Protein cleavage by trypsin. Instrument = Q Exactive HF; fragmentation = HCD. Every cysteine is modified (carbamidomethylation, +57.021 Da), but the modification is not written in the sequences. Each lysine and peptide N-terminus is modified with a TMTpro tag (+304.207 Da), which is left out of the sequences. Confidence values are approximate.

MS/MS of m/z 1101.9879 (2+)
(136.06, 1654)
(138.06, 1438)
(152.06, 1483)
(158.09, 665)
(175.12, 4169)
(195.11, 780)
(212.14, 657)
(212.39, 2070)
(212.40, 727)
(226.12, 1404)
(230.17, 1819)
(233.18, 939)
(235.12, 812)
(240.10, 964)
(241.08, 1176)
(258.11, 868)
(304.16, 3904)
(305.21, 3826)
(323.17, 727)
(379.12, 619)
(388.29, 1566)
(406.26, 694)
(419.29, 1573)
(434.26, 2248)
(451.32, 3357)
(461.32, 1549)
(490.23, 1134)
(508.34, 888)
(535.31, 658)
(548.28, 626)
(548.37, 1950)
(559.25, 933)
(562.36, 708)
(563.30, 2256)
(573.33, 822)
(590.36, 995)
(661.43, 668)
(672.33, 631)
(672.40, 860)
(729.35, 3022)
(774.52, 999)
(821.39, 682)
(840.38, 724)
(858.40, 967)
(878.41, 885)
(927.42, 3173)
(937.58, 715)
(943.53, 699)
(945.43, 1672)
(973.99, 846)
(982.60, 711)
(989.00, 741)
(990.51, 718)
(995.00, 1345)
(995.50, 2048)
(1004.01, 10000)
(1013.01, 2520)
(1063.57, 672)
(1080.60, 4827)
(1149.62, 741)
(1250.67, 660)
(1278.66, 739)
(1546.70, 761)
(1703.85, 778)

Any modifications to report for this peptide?
Yes. Modification list: phosphorylation on S7 and phosphorylation on S11.

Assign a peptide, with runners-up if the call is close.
{"REVLYDS[+79.9663]EGLS[+79.9663]ADER": "99%"}

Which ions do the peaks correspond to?
y1-NH3 158.09
y1 175.12
y2 304.16
whole tag 305.21
b1 461.32
y4 490.23
y5-H3PO4 559.25
a2 562.36
b2-NH3 573.33
b2 590.36
a3 661.43
y6-H3PO4 672.33
b3-NH3 672.40
y7-H3PO4 729.35
y8-H3PO4 858.40
b6-NH3 1063.57
b6 1080.60
b7-H3PO4 1149.62
b8-H3PO4 1278.66

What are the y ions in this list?
y1, y2 and y4.

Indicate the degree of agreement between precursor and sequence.
The calculated m/z is 1101.9857, so the error is +2.0 ppm.